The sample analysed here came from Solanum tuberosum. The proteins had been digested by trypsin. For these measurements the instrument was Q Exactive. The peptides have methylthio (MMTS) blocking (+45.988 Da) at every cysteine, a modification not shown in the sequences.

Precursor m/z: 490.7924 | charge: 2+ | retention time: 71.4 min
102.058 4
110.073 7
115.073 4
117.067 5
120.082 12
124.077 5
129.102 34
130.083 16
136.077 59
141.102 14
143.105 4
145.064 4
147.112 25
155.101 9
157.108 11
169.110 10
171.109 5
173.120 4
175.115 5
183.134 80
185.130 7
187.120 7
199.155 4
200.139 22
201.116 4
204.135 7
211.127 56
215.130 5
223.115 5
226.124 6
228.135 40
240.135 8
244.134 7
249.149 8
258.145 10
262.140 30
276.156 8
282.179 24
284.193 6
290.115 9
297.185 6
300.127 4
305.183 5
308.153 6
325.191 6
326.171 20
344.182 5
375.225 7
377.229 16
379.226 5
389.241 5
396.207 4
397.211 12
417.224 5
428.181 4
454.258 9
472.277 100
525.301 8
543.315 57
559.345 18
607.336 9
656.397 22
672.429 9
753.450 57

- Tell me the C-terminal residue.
  Lysine [K].

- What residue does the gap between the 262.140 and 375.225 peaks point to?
  The observed gap, 113.085, agrees with the residue mass of leucine or isoleucine (L/I), 113.084.

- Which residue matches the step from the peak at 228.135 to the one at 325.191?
  A difference of 97.056 is observed; it matches proline (P), residue mass 97.053.

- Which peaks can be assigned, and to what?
  y4 472.277, y5 543.315, y7 753.450, b2 228.135, y1-H2O 129.102, y2 262.140, y1 147.112, internal-PLA 282.179, a2 200.139, y6 656.397, internal-PLD 326.171, y7++ 377.229, internal-APLD 397.211, y5-H2O 525.301, internal-LA 185.130, y3 375.225, b3 325.191

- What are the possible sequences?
  INPLAPLDK, secure

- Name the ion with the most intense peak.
  The ion y4 accounts for m/z 472.277: the last 4 residues (PLDK), charge 1+.

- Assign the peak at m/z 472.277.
  The signal at m/z 472.277 corresponds to y4, namely the last 4 residues (PLDK), charge 1+.

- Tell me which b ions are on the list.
  b2 and b3.

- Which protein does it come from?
  Alcohol dehydrogenase 3 (ADH3, P14675), residues 164 to 172 (other genes whose proteins hold it: 2).